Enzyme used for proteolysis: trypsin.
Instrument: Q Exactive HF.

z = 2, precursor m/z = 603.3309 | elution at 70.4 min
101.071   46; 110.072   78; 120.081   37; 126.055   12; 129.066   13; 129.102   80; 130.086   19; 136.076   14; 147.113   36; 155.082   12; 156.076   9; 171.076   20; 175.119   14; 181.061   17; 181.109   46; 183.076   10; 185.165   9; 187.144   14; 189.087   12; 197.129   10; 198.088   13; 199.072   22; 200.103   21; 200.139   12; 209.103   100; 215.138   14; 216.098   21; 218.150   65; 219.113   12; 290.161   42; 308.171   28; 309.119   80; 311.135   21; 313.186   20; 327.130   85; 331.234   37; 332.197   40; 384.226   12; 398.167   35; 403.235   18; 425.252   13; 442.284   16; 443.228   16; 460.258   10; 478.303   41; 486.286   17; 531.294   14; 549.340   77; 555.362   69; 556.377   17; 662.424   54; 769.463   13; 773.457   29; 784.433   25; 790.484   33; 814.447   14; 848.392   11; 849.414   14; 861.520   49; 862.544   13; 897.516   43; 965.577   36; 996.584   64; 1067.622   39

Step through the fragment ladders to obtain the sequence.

The precursor ion (m/z 603.3309, charge 2+) has a neutral mass of 1204.647 Da.

y ladder, read from the C-terminal end, beginning with water plus a proton (19.018):
y1 147.113: +128.095 = K
y2 218.150: +71.037 = A
y3 331.234: +113.084 = L/I
y4 478.303: +147.069 = F
y5 549.340: +71.037 = A
y6 662.424: +113.084 = L/I
y7 790.484: +128.060 = Q
y8 861.520: +71.036 = A
Last y ion to whole peptide (MH+): 344.13 = a gap (residues unknown)

Partial sequence: <344.13>AQLAFLAK. Any L could be I.

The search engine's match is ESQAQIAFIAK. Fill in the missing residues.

- ESQ: calculated 344.133, observed 344.13
Calculated mass 1204.645 Da; observed 1204.647 Da.

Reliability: 99%
Ion assignments: immonium Q = 101.071, immonium F = 120.081, y1-H2O = 129.102, y1-NH3 = 130.086, y1 = 147.113, a2 = 189.087, b2-H2O = 199.072, y2-H2O = 200.139, y2 = 218.150, internal AQI = 313.186, b3-H2O = 327.130, y3 = 331.234, internal IAF = 332.197, internal AQIA = 384.226, b4-H2O = 398.167, internal AFIA = 403.235, internal QIAF = 460.258, y4 = 478.303, y5 = 549.340, y6 = 662.424, y7-NH3 = 773.457, y7 = 790.484, y8 = 861.520